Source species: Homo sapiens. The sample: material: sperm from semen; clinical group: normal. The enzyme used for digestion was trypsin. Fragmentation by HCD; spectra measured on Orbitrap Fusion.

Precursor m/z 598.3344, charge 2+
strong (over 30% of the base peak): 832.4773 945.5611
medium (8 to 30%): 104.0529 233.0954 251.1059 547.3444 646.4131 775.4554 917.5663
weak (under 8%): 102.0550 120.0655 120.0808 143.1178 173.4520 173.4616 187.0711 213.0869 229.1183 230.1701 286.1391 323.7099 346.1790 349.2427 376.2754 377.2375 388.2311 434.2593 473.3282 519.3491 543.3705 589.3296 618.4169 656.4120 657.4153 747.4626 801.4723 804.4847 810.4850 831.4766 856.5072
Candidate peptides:
#1 [+229.1629]-FGIVEGLMT (prob. 0.99)
Formula: C52[13C]4H91N10[15N]O15S | Calculated mass: 1194.6521 Da | Bonds covered: 8 of 8 | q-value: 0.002 | Peptide ends: one end was not made by the enzyme | Order not shown by the fragments: none
Explained peaks: 102.0550 (y1-H2O); 104.0529 (imm(M)); 120.0655 (y1); 120.0808 (imm(F)); 187.0711 (internal-EG); 229.1183 (internal-VE); 230.1701 (cleaved tag); 233.0954 (y2-H2O); 251.1059 (y2); 286.1391 (internal-VEG); 346.1790 (y3-H2O); 349.2427 (a1); 377.2375 (b1); 434.2593 (b2); 519.3491 (a3); 547.3444 (b3); 589.3296 (p-H2O²⁺); 618.4169 (a4); 646.4131 (b4); 747.4626 (a5); 775.4554 (b5); 804.4847 (a6); 832.4773 (b6); 917.5663 (a7); 945.5611 (b7)